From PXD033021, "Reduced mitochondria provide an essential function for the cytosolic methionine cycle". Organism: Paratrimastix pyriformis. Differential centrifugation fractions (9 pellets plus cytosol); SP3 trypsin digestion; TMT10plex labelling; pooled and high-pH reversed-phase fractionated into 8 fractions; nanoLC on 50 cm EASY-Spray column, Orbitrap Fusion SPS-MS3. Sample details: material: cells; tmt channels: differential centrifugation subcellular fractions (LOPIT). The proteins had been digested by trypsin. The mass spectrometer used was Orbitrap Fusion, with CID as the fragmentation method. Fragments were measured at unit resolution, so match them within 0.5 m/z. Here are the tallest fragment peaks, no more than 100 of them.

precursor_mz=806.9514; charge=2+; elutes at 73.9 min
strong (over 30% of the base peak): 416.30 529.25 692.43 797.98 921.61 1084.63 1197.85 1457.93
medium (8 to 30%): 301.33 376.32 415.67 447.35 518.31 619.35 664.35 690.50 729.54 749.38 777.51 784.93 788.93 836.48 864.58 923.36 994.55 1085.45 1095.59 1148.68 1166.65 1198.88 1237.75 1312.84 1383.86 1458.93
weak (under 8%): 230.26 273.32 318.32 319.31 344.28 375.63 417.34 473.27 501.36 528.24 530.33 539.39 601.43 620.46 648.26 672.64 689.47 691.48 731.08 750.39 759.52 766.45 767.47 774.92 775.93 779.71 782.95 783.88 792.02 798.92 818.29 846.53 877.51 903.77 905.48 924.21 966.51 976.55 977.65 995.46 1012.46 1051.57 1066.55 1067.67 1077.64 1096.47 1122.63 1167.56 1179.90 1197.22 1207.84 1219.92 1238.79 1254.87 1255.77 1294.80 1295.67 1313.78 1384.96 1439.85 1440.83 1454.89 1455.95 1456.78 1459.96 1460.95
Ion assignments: y1 +K(+229.16) (376.32), y2 +A (447.35), y3 +A (518.31), y4 +T (619.35), y5 +A (690.50), y6 +S (777.51), y7 +S (864.58), y8 +G (921.61), y9 +Y (1084.63), y10 +I (1197.85), y11 +D (1312.84), b1 +(+229.16)-A (301.33), b2 +D (416.30), b3 +I (529.25), b4 +Y (692.43), b5 +G (749.38), b6 +S (836.48), b7 +S (923.36), b8 +A (994.55), b9 +T (1095.59), b10 +A (1166.65), b11 +A (1237.75), y4-H2O (601.43), y6-H2O (759.52), y9-H2O (1066.55), y11-H2O (1294.80), b7-H2O (905.48), b8-H2O (976.55), b9-H2O (1077.64), b10-H2O (1148.68), a1 (273.32), a4 (664.35), a8 (966.51), precursor-H2O++ (797.98), b2 isotope (417.34), b3 isotope (530.33), y4 isotope (620.46), y5 isotope (691.48), b5 isotope (750.39), b7 isotope (924.21), b8-H2O isotope (977.65), b8 isotope (995.46), y9 isotope (1085.45), b9 isotope (1096.47), b10 isotope (1167.56), y10 isotope (1198.88), b11 isotope (1238.79), y11 isotope (1313.78)
Assignment: (+229.16)-ADIYGSSATAAK(+229.16) [99%]
PTMs: a TMT 6/10/11-plex tag on the N-terminus and a TMT 6/10/11-plex tag on K12 | Molecular formula: C65[13C]8H119N15[15N]2O23 | Theoretical neutral mass: 1611.8874 Da | Precursor mass error: +0.5 ppm | Matched intensity: 76% | Backbone bonds with an ion: 11 of 11 | From protein: Highly reducing polyketide synthase sdnO (PAPYR_8743, A0ABQ8UFG9) | Species: Paratrimastix pyriformis | Measured neutral mass: 1611.888 Da